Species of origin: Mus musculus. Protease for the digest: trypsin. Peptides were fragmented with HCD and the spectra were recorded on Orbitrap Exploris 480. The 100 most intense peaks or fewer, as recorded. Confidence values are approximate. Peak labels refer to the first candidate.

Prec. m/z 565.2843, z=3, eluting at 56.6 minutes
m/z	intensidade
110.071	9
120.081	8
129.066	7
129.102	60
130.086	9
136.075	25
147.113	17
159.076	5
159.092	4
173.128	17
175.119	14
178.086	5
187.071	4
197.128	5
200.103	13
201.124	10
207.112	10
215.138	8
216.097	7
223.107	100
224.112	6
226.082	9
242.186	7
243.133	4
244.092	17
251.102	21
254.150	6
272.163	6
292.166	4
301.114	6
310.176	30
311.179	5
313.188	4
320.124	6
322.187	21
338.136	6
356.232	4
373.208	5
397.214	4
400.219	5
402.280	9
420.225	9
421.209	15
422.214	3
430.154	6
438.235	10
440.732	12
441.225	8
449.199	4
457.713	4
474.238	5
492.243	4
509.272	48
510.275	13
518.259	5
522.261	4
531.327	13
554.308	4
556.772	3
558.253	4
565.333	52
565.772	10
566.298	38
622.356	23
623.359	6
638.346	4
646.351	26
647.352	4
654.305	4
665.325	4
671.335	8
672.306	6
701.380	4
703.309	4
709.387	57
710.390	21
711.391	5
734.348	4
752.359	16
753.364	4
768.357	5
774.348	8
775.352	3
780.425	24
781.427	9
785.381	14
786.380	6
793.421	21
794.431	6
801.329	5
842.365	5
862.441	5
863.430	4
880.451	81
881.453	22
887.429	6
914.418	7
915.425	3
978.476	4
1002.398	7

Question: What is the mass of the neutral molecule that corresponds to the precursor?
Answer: 1692.831 Da = 3 × (m/z − 1.00728).

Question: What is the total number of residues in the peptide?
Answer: Its length is 15 residues.

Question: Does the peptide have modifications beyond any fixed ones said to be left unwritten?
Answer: No, nothing to report.

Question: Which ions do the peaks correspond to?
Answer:
ion	m/z
y(1)	147.113
y(2)	310.176
y(3)	438.235
y(4)	509.272
y(5)	622.356
y(6)	709.387
y(7)	780.425
b(2)	242.186
b(3)	356.232
b(6)	671.335
b(7)	785.381
b(8)	914.418
b(8)^2	457.713
y(1)-H2O	129.102
y(1)-NH3	130.086
y(2)-H2O	292.166
y(3)-H2O	420.225
y(3)-NH3	421.209
y(4)-NH3	492.243
b(6)-NH3	654.305
b(7)-NH3	768.357
b(8)-NH3^2	449.199
int(ASL-H2O)	254.150
int(ASL)	272.163
int(NEG)	301.114
int(LAQ)	313.188
int(SLAQ)	400.219
int(NEGE)	430.154
immonium Y	136.075
y(2) iso1	311.179
y(3)-NH3 iso1	422.214
y(4) iso1	510.275
y(5) iso1	623.359
y(6) iso1	710.390
y(6) iso2	711.391
y(7) iso1	781.427
b(7) iso1	786.380
b(8) iso1	915.425

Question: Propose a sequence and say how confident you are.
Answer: LKNEGENEASLAQYK
Match probability: 99%
Other possibilities: none close
Further peaks fit a co-eluting peptide: SYSFDEVRK, 2+, precursor 565.78. Ions: b(2) 251.102, b(3) 338.136, y(3) 402.280, y(4) 531.327, y(5) 646.351, y(6) 793.421, y(7) 880.451